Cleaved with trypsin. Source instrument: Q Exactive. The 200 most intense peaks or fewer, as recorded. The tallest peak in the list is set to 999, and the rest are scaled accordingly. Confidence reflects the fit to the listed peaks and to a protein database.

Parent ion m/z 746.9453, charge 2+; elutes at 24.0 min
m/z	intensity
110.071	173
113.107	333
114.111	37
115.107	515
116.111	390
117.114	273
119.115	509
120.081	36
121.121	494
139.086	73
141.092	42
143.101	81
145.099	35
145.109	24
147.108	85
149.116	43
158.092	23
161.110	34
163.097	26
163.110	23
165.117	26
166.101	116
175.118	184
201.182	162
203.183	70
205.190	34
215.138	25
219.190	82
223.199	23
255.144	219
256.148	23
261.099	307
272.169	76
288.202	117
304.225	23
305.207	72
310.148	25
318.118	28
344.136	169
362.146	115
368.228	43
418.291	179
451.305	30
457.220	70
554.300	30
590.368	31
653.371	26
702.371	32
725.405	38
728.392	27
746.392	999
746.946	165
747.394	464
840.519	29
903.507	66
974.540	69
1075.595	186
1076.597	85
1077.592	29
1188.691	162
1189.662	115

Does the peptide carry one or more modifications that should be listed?
Yes, report an iTRAQ 8-plex tag on the N-terminus.

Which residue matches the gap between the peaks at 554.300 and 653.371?
gap=99.071; residue=valine (V); residue mass=99.068

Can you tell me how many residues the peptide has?
10 residues in total.

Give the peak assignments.
175.118 = y1, 288.202 = y2, 554.300 = y4, 653.371 = y5, 903.507 = y7, 974.540 = y8, 1075.595 = y9, 418.291 = b1, 590.368 = b3, 840.519 = b5, 158.092 = y1-NH3, 746.946 = precursor++, 310.148 = internal TAH, 110.071 = imm H, 113.107 = reporter, 114.111 = reporter, 115.107 = reporter, 116.111 = reporter, 117.114 = reporter, 119.115 = reporter, 121.121 = reporter, 1076.597 = y9 M+1, 1077.592 = y9 M+2

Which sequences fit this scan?
1. [iTRAQ8plex]-ITAHLVHELR	0.99

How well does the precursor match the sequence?
Calculated m/z: 746.9487; error: -4.6 ppm.

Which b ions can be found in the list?
b1, b3 and b5.

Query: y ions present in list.
y1, y2, y4, y5, y7, y8 and y9.

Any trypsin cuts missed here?
There are none.